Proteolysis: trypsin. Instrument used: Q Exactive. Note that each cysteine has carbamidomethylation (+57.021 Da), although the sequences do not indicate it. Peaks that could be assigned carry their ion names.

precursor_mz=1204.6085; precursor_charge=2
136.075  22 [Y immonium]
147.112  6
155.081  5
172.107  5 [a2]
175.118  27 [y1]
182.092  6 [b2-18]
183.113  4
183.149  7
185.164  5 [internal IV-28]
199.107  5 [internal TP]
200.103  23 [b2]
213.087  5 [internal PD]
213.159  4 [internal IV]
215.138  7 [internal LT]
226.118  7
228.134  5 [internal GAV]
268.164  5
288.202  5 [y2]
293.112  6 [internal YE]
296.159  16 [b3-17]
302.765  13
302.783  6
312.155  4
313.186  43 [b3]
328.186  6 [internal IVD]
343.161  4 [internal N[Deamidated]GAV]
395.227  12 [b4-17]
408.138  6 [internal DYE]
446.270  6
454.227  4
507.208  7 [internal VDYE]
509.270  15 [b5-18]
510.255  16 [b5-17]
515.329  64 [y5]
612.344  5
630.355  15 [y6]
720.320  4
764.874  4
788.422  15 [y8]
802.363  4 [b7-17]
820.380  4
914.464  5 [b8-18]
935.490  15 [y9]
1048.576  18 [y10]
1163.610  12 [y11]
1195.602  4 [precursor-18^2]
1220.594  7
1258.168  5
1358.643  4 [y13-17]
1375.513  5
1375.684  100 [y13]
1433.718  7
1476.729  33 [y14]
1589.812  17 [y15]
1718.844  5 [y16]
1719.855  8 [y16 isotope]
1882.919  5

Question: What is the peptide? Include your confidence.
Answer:
* QAIVDYELTPDDLFSAN[Deamidated]GAVIR, 99%

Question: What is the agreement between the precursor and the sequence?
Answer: The error is +4.9 ppm, given a calculated m/z of 1204.6026.

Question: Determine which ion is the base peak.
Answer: m/z 1375.684 is y13: the last 13 residues (PDDLFSANGAVIR), charge 1+.